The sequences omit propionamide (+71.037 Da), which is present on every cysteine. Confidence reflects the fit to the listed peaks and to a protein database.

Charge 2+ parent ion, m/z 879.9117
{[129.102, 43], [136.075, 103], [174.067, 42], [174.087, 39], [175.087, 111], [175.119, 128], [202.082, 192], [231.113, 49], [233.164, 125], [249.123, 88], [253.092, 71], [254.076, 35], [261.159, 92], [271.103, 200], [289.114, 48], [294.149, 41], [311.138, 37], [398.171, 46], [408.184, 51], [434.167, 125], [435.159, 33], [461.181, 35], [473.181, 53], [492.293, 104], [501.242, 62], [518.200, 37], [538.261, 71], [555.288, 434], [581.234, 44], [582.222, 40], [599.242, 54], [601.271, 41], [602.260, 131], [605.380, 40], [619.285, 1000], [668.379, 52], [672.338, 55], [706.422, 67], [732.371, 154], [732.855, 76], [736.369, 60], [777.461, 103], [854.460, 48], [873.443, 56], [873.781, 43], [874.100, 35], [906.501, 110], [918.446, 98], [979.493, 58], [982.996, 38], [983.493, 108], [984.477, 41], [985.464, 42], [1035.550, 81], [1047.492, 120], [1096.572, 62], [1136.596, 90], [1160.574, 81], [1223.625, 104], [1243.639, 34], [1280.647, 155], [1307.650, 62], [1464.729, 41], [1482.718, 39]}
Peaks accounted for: 294.149 -> y2 +M(+15.99)K | 408.184 -> y3 +N | 619.285 -> y5 +PN | 732.371 -> y6 +I | 918.446 -> y7 +W | 1047.492 -> y8 +E | 1160.574 -> y9 +I | 1307.650 -> y10 +F | 202.082 -> b2 +NS | 289.114 -> b3 +S | 599.242 -> b5 +YF | 129.102 -> y1-H2O | 555.288 -> y5-CH4SO | 602.260 -> y5-NH3 | 983.493 -> y8-CH4SO | 1096.572 -> y9-CH4SO | 1243.639 -> y10-CH4SO | 271.103 -> b3-H2O | 434.167 -> b4-H2O | 581.234 -> b5-H2O | 582.222 -> b5-NH3 | 174.087 -> a2 | 233.164 -> int(FI-CO) | 261.159 -> int(FI) | 311.138 -> int(YF) | 398.171 -> int(SYF) | 473.181 -> int(PNNM(+15.99)) | 136.075 -> imm Y
Leading candidate: NSSYFIEWIPNNM(+15.99)K 99%
PTMs: oxidation on M13 | Theoretical neutral mass: 1757.8083 Da | Intensity explained: 61% | Bonds covered: 10 of 13 | Protein match: Tubulin beta chain (PANT1444_LOCUS3371, A0A7S0E3J5) | Precursor neutral mass: 1757.809 Da | Order taken from the database: N1-S2, P10-N11, M13-K14

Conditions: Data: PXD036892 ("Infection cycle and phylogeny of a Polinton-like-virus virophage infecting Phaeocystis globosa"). Viral lysates: SDS lysis, SDS-PAGE and in-gel trypsin digestion, 60 min gradient. Cells: SDS lysis, bead beating and sonication, S-Trap in-solution trypsin digestion, 120 min gradient. Nano-LC-MS/MS on Q Exactive Plus or HF, positive mode, data-dependent HCD. Sample details: method: Q Exactive HF. Digested with trypsin. Fragmentation was done with HCD.